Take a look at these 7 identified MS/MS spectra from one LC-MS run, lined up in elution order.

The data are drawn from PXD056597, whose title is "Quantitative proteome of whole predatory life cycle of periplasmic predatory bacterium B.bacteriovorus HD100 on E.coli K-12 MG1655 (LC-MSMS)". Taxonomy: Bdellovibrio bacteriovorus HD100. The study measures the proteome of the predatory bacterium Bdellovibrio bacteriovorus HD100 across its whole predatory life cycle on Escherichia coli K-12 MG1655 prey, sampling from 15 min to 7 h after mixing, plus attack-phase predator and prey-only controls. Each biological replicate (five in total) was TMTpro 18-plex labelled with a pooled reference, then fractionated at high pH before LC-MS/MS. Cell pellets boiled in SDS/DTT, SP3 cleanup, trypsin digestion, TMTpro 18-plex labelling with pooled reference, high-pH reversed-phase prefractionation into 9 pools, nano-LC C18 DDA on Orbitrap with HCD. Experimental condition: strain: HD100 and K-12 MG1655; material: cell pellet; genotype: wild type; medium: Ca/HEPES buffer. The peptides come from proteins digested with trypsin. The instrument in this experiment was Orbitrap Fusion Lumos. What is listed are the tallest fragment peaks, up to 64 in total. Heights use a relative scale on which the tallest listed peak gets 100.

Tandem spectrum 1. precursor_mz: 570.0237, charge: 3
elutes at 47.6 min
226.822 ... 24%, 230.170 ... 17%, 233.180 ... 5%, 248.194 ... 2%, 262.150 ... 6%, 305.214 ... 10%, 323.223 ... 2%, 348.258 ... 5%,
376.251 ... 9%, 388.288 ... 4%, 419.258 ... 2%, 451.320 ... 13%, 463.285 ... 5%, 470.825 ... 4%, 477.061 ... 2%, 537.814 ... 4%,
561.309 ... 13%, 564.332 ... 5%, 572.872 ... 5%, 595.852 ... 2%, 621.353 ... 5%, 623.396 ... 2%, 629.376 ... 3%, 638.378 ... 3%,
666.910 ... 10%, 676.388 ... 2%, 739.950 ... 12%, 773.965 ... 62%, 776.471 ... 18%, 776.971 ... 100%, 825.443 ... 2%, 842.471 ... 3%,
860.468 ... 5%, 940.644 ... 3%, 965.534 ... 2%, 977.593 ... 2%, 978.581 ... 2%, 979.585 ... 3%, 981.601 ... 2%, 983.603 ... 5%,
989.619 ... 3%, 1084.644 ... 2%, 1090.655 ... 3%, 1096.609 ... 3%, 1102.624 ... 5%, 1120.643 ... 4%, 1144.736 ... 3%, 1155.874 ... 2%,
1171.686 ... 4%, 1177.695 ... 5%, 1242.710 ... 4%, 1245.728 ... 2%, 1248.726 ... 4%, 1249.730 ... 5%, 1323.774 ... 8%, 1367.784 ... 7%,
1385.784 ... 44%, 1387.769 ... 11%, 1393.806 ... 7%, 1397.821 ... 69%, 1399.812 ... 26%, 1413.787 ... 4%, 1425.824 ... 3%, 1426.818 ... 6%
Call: (tmtpro)-ASTGFGK(tmtpro)K(tmtpro), fairly high
Ion assignments:
451.320 y1
940.644 y3
470.825 y3++
1144.736 y5
572.872 y5++
623.396 y6++
666.910 y7++
376.251 b1
463.285 b2
564.332 b3
621.353 b4
825.443 b6
629.376 b7++
348.258 a1
305.214 cleaved tag

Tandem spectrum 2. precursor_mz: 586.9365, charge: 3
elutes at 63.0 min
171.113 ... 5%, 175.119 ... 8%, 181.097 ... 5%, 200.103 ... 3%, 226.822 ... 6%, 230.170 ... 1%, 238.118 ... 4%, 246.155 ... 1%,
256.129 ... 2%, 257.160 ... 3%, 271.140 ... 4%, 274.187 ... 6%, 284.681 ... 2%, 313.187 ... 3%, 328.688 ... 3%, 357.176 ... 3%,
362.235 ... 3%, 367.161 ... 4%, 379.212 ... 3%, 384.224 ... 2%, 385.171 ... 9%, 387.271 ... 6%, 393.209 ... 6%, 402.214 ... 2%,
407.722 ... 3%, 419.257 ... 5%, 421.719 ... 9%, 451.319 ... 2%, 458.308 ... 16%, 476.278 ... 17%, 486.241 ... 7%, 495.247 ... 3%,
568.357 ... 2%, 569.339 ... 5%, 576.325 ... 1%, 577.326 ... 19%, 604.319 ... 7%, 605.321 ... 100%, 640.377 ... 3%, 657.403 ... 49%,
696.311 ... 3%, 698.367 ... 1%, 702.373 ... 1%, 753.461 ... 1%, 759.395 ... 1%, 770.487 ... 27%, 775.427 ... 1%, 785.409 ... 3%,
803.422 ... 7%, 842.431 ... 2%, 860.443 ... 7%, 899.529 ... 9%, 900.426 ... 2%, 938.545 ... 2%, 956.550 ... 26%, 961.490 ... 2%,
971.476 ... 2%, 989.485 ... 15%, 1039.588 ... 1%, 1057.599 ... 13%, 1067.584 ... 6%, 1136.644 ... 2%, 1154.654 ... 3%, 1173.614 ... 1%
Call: (tmtpro)-YTESDYGMFDAR, fairly high
Ion assignments:
175.119 y1
246.155 y2
181.097 y3++
696.311 y6
698.367 b3
900.426 b5
Likely co-fragmented peptide: (tmtpro)-GGGEPTGELAQALVR (3+, m/z 586.99): y2 274.187, y3 387.271, b2 419.257, y4 458.308, b3 476.278, b4 605.321, y6 657.403, b5 702.373, y7 770.487, b6 803.422, b7 860.443, y8 899.529, y9 956.550, b8 989.485, y10 1057.599, y11 1154.654

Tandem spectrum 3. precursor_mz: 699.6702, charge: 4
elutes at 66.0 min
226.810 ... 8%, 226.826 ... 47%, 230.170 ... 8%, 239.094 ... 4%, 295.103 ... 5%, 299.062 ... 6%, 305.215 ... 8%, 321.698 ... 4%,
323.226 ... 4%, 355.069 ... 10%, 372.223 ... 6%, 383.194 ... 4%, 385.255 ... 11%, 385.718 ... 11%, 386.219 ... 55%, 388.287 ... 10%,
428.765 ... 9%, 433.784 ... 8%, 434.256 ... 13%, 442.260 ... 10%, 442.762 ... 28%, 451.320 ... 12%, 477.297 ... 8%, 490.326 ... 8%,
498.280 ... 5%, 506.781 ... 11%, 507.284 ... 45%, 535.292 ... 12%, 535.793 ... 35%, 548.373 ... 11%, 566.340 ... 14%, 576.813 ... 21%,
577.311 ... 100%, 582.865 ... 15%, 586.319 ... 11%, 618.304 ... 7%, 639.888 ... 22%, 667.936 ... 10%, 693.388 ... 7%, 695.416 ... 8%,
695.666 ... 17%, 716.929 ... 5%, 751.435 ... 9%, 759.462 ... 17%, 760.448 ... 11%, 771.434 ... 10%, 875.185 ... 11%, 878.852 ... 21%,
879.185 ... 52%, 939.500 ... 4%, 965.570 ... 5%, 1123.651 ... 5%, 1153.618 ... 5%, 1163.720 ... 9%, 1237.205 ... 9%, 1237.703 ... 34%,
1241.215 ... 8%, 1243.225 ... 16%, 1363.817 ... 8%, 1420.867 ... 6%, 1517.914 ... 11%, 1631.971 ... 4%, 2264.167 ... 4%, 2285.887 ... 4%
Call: (tmtpro)-EK(tmtpro)LANNPGSIFAQK(tmtpro)PIR, high
Ion assignments:
385.255 y3
1163.720 y7
1363.817 y9
1420.867 y10
1517.914 y11
759.462 y11++
1631.971 y12
965.570 y15++
434.256 b1
433.784 b2++
490.326 b3++
582.865 b5++
639.888 b6++
716.929 b8++
760.448 b9++
751.435 b9-H2O++
695.416 precursor-NH3++++
305.215 cleaved tag
695.666 precursor-NH3++++ isotope

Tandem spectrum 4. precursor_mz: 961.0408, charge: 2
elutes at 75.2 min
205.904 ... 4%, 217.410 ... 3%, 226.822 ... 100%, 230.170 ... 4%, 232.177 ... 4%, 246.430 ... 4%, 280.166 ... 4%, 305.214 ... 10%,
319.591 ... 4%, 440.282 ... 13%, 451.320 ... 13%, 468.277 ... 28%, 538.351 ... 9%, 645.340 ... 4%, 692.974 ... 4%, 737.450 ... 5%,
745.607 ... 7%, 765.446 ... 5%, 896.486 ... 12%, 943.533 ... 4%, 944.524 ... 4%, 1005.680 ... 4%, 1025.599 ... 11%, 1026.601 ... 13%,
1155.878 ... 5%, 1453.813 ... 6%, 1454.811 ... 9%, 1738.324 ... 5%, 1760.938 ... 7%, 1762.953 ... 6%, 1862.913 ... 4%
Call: (tmtpro)-YPTVMPLNYSK(tmtpro), high
Ion assignments:
451.320 y1
538.351 y2
1025.599 y6
1453.813 y10
468.277 b1
765.446 b4
896.486 b5
440.282 a1
737.450 a4
305.214 cleaved tag
1026.601 y6 isotope
1454.811 y10 isotope

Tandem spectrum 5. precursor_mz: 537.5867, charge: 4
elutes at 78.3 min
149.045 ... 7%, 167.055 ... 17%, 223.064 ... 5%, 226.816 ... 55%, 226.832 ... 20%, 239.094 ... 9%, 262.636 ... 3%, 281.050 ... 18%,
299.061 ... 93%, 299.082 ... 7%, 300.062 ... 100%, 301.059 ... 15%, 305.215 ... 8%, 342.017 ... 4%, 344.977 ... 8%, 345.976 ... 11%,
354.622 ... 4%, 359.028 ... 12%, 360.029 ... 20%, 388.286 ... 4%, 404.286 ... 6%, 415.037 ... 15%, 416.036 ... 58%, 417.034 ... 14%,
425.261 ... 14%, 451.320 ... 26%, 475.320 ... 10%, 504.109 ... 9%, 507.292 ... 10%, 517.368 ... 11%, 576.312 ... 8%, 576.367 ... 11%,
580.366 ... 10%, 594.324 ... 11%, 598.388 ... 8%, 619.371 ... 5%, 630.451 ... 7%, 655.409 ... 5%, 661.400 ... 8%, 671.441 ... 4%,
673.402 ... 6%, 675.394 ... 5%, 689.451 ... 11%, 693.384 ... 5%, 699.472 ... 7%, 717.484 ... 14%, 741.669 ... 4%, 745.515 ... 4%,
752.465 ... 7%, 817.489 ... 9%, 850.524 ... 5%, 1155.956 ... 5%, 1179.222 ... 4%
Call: (tmtpro)-VATLLGEK(tmtpro)EFK(tmtpro), fairly high
Ion assignments:
451.320 y1
598.388 y2
580.366 y4++
673.402 y6++
404.286 b1
475.320 b2
576.367 b3
689.451 b4
671.441 b4-H2O
305.215 cleaved tag

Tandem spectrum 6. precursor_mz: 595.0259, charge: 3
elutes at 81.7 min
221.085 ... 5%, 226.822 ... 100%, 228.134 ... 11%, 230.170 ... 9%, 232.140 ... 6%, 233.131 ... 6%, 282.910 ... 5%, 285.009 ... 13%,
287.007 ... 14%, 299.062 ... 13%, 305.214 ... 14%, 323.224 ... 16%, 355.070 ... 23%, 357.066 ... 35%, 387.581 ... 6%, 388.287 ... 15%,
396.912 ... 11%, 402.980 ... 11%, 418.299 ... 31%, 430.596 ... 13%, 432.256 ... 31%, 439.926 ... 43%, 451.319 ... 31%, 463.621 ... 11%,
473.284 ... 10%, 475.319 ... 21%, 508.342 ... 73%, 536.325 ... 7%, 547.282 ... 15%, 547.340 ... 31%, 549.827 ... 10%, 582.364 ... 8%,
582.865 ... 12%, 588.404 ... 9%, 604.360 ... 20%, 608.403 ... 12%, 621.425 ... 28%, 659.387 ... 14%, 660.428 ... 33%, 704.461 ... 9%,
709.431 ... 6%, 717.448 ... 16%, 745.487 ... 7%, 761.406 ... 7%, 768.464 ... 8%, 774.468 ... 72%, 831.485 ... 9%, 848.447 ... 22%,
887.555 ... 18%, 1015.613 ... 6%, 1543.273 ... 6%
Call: (tmtpro)-LEINLQM(ox)LGK(tmtpro), high
Ion assignments:
451.319 y1
508.342 y2
621.425 y3
768.464 y4
418.299 b1
547.340 b2
660.428 b3
774.468 b4
887.555 b5
1015.613 b6
704.461 y4-CH4SO
305.214 cleaved tag

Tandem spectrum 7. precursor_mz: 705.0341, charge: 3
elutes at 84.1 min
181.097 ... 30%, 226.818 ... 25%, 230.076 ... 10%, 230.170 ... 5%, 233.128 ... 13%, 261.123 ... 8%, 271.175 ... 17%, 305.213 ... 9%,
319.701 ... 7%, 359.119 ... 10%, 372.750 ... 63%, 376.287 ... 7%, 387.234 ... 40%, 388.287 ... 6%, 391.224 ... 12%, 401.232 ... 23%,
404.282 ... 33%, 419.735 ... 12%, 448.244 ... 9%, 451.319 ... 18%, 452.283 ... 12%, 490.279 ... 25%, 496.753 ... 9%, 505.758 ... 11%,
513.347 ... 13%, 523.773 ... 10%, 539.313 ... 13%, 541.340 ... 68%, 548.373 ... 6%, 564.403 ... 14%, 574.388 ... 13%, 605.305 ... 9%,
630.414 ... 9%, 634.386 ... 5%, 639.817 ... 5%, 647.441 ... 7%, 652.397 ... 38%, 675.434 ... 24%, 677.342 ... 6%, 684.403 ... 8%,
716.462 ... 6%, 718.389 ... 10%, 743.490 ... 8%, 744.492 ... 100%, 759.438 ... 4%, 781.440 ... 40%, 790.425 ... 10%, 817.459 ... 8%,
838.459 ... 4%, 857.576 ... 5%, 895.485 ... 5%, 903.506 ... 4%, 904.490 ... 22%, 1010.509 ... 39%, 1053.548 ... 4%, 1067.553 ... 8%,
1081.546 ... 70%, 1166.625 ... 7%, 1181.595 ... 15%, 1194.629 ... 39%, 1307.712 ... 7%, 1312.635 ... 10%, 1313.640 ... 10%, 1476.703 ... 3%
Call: (tmtpro)-VHPYMNYSVLDAMLR, high
Ion assignments:
490.279 y4
605.305 y5
718.389 y6
817.459 y7
904.490 y8
1067.553 y9
1181.595 y10
1312.635 y11
404.282 b1
541.340 b2
271.175 b2++
319.701 b3++
401.232 b4++
523.773 b6++
639.817 b8-H2O++
376.287 a1
513.347 a2
305.213 cleaved tag
1313.640 y11 isotope